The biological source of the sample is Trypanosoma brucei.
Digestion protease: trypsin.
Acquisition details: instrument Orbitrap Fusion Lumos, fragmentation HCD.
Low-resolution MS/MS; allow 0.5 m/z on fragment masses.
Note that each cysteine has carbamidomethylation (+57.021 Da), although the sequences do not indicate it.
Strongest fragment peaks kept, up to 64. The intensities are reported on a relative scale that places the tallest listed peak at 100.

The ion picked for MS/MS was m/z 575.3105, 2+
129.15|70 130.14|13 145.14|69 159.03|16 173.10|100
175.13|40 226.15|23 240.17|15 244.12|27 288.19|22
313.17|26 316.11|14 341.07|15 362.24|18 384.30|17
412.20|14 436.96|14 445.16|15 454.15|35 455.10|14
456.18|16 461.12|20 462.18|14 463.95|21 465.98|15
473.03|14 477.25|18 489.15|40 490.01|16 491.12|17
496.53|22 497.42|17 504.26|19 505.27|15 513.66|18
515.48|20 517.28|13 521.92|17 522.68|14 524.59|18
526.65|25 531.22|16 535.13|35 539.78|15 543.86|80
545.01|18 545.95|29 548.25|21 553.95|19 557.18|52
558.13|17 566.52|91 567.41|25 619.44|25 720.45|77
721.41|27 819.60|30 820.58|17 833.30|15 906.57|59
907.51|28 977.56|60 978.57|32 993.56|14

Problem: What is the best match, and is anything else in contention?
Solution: TAASVTAADSKK (confident, 99%)

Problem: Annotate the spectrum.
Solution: 173.10 [b2], 566.52 [precursor-H2O++], 720.45 [y7], 129.15 [y1-H2O], 145.14 [a2], 977.56 [y10], 906.57 [y9], 454.15 [y9++], 978.57 [y10 isotope], 819.60 [y8], 907.51 [y9 isotope], 244.12 [b3], 721.41 [y7 isotope], 313.17 [b4-H2O], 619.44 [y6], 226.15 [b3-H2O], 548.25 [y5], 362.24 [y3], 477.25 [y4], 820.58 [y8 isotope], 412.20 [b5-H2O]

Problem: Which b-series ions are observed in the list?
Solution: b2 and b3.